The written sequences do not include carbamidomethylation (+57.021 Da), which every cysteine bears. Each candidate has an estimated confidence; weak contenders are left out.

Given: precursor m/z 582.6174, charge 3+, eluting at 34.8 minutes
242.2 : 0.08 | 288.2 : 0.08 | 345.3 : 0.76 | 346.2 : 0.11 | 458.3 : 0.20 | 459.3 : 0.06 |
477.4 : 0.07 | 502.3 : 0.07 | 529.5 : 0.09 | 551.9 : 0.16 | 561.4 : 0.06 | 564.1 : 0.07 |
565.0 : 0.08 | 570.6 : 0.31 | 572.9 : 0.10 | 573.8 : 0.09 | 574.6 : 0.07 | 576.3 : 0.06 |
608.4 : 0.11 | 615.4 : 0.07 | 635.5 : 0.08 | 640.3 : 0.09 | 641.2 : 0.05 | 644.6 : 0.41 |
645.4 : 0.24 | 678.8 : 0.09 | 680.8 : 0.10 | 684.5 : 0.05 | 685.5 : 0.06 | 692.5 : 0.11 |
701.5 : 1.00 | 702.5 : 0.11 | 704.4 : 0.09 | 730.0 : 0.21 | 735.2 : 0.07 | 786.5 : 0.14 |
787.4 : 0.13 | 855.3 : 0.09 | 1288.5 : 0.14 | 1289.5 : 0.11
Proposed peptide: YIAEYFEDADALGIR
Estimated probability: 99%
Backbone bonds with an ion: 9 of 14; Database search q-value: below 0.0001; Protein: Cysteine--tRNA ligase (cysS, A0AAC9QVI0); Position in protein: 91-105
Annotation: 288.2 y2+; 345.3 y3+; 458.3 y4+; 529.5 y5+; 635.5 y11++; 735.2 y13++; 477.4 b4+; 640.3 b5+; 551.9 b9++; 1288.5 b11+; 644.6 b11++; 701.5 b12++; 730.0 b13++; 786.5 b14++; 692.5 b12-H2O++; 1289.5 b11+ isotope

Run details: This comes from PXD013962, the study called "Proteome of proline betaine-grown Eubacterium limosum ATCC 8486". The sample comes from Eubacterium limosum. Sample conditions: strain: ATCC 8486; material: cells; medium: defined medium with 50 mM proline betaine; treatment: growth substrate proline betaine. Proteins were subjected to digestion with trypsin. Instrument for these spectra: Orbitrap Fusion. Fragment tolerance: 0.5 m/z.